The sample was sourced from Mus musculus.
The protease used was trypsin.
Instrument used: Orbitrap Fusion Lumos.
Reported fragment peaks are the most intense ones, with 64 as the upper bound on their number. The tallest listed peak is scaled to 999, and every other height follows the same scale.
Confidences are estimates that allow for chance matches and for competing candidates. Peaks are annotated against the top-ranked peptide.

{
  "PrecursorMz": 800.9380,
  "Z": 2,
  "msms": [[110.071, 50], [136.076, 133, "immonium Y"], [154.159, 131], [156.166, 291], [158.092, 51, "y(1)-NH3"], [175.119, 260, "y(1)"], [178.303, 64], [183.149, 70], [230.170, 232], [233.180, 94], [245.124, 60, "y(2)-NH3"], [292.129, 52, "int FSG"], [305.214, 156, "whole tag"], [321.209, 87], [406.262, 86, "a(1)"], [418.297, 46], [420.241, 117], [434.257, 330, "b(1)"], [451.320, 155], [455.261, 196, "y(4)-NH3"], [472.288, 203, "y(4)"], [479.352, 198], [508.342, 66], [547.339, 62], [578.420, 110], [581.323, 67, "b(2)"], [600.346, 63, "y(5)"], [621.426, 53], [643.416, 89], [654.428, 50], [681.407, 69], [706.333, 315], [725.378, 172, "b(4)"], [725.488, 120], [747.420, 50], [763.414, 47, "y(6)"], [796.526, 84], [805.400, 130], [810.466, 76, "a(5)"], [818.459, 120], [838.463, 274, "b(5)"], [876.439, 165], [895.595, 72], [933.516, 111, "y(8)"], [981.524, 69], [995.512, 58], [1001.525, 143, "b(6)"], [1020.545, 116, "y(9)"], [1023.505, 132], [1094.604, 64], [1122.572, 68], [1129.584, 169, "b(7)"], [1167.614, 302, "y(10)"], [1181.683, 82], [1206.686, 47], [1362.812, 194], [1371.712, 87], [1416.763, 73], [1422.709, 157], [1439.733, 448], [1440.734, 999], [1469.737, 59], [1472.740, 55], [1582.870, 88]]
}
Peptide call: [TMTpro]-EFSGLYQPLSR 0.99
Matched intensity: 35%
Bond coverage: 8 of 10
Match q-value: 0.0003